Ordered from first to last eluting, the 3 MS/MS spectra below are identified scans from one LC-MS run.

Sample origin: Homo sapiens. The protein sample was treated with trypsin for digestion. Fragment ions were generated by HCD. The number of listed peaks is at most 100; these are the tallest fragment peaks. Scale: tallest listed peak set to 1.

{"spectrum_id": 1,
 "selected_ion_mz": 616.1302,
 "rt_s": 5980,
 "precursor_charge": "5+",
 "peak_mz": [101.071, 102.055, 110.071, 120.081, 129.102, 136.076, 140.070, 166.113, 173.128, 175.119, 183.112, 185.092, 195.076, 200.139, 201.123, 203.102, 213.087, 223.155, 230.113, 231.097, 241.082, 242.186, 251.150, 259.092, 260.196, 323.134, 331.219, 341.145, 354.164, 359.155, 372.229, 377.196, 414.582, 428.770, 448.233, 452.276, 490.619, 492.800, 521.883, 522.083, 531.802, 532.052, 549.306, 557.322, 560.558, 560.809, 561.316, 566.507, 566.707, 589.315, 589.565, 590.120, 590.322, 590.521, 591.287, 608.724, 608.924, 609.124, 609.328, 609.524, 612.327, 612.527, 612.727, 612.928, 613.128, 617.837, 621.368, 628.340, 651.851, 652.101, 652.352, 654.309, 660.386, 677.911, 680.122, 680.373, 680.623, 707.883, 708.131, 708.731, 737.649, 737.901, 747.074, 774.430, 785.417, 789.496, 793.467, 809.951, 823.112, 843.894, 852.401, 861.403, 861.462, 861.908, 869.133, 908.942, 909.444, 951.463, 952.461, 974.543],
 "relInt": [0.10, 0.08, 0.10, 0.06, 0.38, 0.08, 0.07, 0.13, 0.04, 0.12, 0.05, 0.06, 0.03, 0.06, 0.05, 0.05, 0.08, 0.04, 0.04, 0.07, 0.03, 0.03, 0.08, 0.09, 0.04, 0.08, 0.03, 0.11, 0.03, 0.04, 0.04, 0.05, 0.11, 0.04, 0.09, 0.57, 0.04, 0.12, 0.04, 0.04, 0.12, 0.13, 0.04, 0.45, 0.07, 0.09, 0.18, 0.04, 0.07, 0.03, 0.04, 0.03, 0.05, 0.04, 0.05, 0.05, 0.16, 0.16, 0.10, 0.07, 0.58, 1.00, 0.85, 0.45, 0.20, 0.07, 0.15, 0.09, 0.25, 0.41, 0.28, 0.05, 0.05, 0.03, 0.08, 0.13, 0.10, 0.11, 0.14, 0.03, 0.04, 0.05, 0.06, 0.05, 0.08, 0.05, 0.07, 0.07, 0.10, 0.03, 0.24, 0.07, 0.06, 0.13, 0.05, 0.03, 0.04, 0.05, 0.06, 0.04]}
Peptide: ETQLHLDDALRGQEDLKEQLAIVERR picked at isotope +1 (fairly confident)
Theoretical neutral mass: 3074.6109 Da
Backbone bonds with an ion: 16 of 25
Species: Homo sapiens
Matched peaks: y1 (175.119) | y2 (331.219) | y2(2+) (166.113) | y6(2+) (372.229) | y7(2+) (428.770) | y8(2+) (492.800) | y9(2+) (557.322) | y10(2+) (621.368) | y10(3+) (414.582) | y11(2+) (677.911) | y11(3+) (452.276) | y12(3+) (490.619) | y18(3+) (708.731) | y19(3+) (747.074) | y20(3+) (785.417) | y21(3+) (823.112) | y25(5+) (590.120) | b2 (231.097) | b3 (359.155) | b15(2+) (861.403) | b2-H2O (213.087) | b3-H2O (341.145) | b5-H2O (591.287) | b15-H2O(2+) (852.401) | b16-H2O(2+) (908.942) | a1 (102.055) | a2 (203.102) | prec-H2O(5+) (612.327) | prec-NH3(5+) (612.527) | immonium Q (101.071) | immonium H (110.071) | y25(5+) M+1 (590.322) | y25(5+) M+2 (590.521) | prec-NH3(5+) M+1 (612.727) | prec-NH3(5+) M+2 (612.928) | prec-NH3(5+) M+3 (613.128) | b15(2+) M+1 (861.908) | b16-H2O(2+) M+1 (909.444)

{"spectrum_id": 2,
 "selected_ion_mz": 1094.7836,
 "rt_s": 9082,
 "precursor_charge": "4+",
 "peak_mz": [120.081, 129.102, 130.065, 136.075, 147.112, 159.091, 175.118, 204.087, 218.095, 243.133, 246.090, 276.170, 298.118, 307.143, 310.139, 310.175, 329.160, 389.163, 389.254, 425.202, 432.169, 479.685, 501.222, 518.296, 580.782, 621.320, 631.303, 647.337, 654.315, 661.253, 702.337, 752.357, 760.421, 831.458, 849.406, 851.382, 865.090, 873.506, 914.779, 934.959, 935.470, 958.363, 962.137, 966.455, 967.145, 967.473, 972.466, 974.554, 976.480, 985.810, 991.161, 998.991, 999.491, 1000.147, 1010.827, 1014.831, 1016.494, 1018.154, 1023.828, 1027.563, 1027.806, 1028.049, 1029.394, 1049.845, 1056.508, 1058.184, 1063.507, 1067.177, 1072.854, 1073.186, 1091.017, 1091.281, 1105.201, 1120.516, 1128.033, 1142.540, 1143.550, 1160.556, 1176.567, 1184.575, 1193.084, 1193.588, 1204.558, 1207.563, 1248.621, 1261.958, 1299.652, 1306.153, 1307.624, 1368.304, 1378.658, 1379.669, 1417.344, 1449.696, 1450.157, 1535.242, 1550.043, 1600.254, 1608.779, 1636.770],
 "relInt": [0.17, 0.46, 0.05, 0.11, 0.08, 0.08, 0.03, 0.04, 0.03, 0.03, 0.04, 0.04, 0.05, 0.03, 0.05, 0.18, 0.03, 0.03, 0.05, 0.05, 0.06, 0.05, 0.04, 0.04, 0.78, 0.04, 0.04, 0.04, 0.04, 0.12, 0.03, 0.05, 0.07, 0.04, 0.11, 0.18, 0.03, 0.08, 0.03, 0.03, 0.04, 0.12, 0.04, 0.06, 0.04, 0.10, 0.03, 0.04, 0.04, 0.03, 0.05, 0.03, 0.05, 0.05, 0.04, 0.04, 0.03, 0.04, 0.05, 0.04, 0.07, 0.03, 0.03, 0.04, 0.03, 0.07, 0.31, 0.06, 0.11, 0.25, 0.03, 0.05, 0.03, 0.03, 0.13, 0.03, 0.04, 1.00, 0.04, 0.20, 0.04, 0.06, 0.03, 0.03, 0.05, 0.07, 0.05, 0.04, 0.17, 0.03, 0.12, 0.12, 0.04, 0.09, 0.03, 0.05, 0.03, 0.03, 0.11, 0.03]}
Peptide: KFLEELLTTQC(cam)DRFSQEEIKNMWAAFPPDVGGNVDYK (confident)
Theoretical neutral mass: 4375.0929 Da
Backbone bonds with an ion: 22 of 36
Species: Homo sapiens
Matched peaks: y1 (147.112) | y2 (310.175) | y3 (425.202) | y7 (752.357) | y9 (966.455) | y10 (1063.507) | y11 (1160.556) | y11(2+) (580.782) | y12 (1307.624) | y12(2+) (654.315) | y13 (1378.658) | y14 (1449.696) | b2 (276.170) | b3 (389.254) | b4 (518.296) | b5 (647.337) | b6 (760.421) | b7 (873.506) | b8 (974.554) | b15(2+) (934.959) | b16(2+) (998.991) | b18(2+) (1128.033) | b19(2+) (1184.575) | b20(2+) (1248.621) | b23(3+) (976.480) | b24(3+) (1000.147) | b25(2+) (1535.242) | b25(3+) (1023.828) | b26(2+) (1608.779) | b26(3+) (1072.854) | b27(3+) (1105.201) | y1-H2O (129.102) | y11-H2O (1142.540) | b26-NH3(2+) (1600.254) | internal NM-CO (218.095) | internal LE (243.133) | internal NM (246.090) | internal PPD (310.139) | internal WAA (329.160) | internal MWA (389.163) | internal NMW (432.169) | immonium F (120.081) | immonium Y (136.075) | immonium W (159.091) | b16(2+) M+1 (999.491) | b26(3+) M+1 (1073.186) | y11-H2O M+1 (1143.550) | y13 M+1 (1379.669)

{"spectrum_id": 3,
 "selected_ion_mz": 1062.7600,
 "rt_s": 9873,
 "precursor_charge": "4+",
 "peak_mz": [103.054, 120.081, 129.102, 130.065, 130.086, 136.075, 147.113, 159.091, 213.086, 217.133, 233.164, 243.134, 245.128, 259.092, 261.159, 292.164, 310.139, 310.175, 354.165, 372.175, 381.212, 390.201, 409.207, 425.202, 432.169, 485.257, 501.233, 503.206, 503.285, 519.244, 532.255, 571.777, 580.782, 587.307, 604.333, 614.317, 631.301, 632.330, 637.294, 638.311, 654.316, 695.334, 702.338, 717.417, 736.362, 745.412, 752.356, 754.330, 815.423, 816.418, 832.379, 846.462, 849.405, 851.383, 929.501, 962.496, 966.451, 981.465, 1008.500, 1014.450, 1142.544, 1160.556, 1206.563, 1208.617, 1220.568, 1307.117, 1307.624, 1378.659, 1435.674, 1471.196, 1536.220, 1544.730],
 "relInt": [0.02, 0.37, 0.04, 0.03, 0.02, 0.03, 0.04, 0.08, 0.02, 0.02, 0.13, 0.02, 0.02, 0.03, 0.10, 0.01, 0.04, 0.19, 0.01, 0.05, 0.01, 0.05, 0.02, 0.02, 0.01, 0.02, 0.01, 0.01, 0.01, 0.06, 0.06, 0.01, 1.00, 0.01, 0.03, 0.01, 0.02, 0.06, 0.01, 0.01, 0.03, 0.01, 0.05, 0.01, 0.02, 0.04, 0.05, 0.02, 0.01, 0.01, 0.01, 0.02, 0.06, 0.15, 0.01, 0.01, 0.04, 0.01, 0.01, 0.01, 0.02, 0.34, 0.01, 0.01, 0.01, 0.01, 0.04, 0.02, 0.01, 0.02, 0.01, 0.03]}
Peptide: FLEELLTTQC(cam)DRFSQEEIKNMWAAFPPDVGGNVDYK (confident)
Theoretical neutral mass: 4246.9980 Da
Backbone bonds with an ion: 18 of 35
Species: Homo sapiens
Matched peaks: y1 (147.113) | y2 (310.175) | y3 (425.202) | y5 (638.311) | y6 (695.334) | y7 (752.356) | y9 (966.451) | y10(2+) (532.255) | y11 (1160.556) | y11(2+) (580.782) | y12 (1307.624) | y12(2+) (654.316) | y13 (1378.659) | b2 (261.159) | b3 (390.201) | b4 (519.244) | b5 (632.330) | b6 (745.412) | b7 (846.462) | b21(2+) (1307.117) | b23(2+) (1435.674) | b24(2+) (1471.196) | b25(2+) (1544.730) | y1-H2O (129.102) | y1-NH3 (130.086) | y2-H2O (292.164) | y11-H2O (1142.544) | y11-H2O(2+) (571.777) | b4-H2O (501.233) | b5-H2O (614.317) | b8-H2O (929.501) | b25-NH3(2+) (1536.220) | a2 (233.164) | a5 (604.333) | a6 (717.417) | internal PD (213.086) | internal FP-CO (217.133) | internal LE (243.134) | internal FP (245.128) | internal EE (259.092) | internal PPD (310.139) | internal LEE-H2O (354.165) | internal LEE (372.175) | internal PPDV (409.207) | internal NMW (432.169) | internal LEEL (485.257) | internal NMWA (503.206) | immonium F (120.081) | immonium Y (136.075) | immonium W (159.091)